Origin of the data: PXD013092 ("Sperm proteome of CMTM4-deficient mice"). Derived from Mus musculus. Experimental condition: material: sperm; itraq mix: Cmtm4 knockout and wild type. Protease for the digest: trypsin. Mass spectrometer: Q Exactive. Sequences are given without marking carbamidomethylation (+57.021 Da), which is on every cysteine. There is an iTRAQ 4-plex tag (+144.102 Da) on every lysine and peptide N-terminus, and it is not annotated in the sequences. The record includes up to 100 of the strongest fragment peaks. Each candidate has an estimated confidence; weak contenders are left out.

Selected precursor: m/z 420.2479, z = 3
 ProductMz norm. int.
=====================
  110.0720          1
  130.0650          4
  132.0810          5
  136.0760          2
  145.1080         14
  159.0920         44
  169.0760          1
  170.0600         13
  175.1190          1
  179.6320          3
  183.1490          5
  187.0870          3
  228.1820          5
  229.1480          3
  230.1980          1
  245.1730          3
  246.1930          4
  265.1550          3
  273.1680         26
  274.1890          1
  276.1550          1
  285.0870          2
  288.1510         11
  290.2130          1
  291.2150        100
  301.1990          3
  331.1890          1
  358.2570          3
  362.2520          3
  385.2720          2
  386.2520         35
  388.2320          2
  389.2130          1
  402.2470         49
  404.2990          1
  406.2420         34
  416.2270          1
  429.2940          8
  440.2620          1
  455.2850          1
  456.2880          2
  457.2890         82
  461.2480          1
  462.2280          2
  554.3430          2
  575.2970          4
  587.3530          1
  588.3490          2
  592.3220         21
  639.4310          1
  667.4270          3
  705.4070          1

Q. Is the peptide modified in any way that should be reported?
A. No reportable modification.

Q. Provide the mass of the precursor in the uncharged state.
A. From (m/z − 1.00728) × 3 we get 1257.722 Da.

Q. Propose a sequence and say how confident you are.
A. QLAPIWDK
Assignment confidence: 0.90

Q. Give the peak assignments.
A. intact tag (145.1080) | imm. W (159.0920) | a1 (245.1730) | b1 (273.1680) | y1-NH3 (274.1890) | y3-NH3²⁺ (288.1510) | y1 (291.2150) | a2 (358.2570) | b2 (386.2520) | y2-H2O (388.2320) | y2-NH3 (389.2130) | y2 (406.2420) | a3 (429.2940) | b3-NH3 (440.2620) | b3 (457.2890) | b4 (554.3430) | y3-NH3 (575.2970) | y3 (592.3220) | a5 (639.4310) | b5 (667.4270) | y4 (705.4070)